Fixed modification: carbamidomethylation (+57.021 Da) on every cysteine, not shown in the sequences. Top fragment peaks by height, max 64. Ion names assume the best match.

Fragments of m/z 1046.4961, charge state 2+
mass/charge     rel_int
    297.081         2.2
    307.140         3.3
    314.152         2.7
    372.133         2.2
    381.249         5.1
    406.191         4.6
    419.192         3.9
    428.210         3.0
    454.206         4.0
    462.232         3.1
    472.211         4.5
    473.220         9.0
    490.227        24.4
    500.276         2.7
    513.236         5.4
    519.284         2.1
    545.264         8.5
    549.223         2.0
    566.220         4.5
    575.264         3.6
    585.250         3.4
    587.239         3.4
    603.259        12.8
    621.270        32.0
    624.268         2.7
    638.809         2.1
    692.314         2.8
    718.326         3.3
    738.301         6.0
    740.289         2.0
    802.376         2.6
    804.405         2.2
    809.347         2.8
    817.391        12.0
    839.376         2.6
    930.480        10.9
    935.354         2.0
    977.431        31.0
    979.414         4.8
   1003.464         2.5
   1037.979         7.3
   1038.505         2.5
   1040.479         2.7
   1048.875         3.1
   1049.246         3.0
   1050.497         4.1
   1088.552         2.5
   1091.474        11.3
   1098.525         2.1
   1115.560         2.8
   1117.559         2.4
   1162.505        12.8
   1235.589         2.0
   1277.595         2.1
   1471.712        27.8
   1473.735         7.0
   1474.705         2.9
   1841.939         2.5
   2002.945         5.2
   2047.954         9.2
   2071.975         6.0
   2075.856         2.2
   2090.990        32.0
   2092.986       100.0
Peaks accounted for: 566.22 y4 | 738.30 y6 +TA | 809.35 y7 +A | 977.43 y9 +PA | 1091.47 y10 +N | 1162.51 y11 +A | 1471.71 y14 +PVL | 419.19 b4 | 490.23 b5 +A | 621.27 b6 +M | 718.33 b7 +P | 817.39 b8 +V | 930.48 b9 +L | 1115.56 b11 +AN | 314.15 b3-H2O | 472.21 b5-H2O | 603.26 b6-H2O | 1098.53 b11-NH3 | 462.23 a5 | 1037.98 precursor-NH3++ | 381.25 int(PVLA)
Hits:
- PSFSAMPVLANPAATAACCR (confidence 99%)
Modifications: only the fixed ones
Calculated monoisotopic mass: 2090.9700 Da
Precursor error: +3.7 ppm
Taxon: Mus musculus
Neutral mass: 2090.978 Da
Order not shown by the fragments: P1-S4, P12-A13, T15-A16, A17-R20

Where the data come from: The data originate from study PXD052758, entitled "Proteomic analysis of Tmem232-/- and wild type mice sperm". The sample material stems from Mus musculus. The proteins had been digested by trypsin. Spectra were acquired on timsTOF Pro. Where isotope peaks gave a fragment's charge, it was converted to its singly charged m/z.